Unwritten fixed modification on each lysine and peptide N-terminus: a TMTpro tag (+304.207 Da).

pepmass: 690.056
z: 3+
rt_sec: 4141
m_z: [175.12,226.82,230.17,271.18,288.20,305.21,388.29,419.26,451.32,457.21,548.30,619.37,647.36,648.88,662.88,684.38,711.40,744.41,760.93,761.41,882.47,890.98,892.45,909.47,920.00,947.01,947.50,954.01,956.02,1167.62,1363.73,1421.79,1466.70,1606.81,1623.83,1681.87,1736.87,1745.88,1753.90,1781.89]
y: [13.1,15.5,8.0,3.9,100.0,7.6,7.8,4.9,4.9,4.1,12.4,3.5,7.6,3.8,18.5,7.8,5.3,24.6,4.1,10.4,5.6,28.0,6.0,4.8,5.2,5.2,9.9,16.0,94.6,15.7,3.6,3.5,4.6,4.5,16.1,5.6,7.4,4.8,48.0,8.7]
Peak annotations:
y2+ 288.20
b10++ 890.98
y6+ 744.41
b6++ 662.88
y1+ 175.12
b2+ 548.30
b4+ 761.41
precursor-NH3+++ 684.38
b3+ 647.36
whole tag 305.21
b5+ 892.45
b10-NH3++ 882.47
b7++ 711.40
b1+ 419.26
internal PIMD 457.21
y10++ 760.93
y2-NH3+ 271.18
a3+ 619.37
Best hit: NEVNMKPIMDLR
Est. probability: 0.99
Modifications: only the fixed ones
Chemical formula: C77[13C]14H156N20[15N]4O25S2
Theoretical neutral mass: 2067.1466 Da
Intensity explained: 47%
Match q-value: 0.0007
Precursor neutral mass: 2067.146 Da
Order taken from the database: I8-D10

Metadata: The proteins were cleaved with trypsin. The mass spectrometer was Orbitrap Fusion Lumos.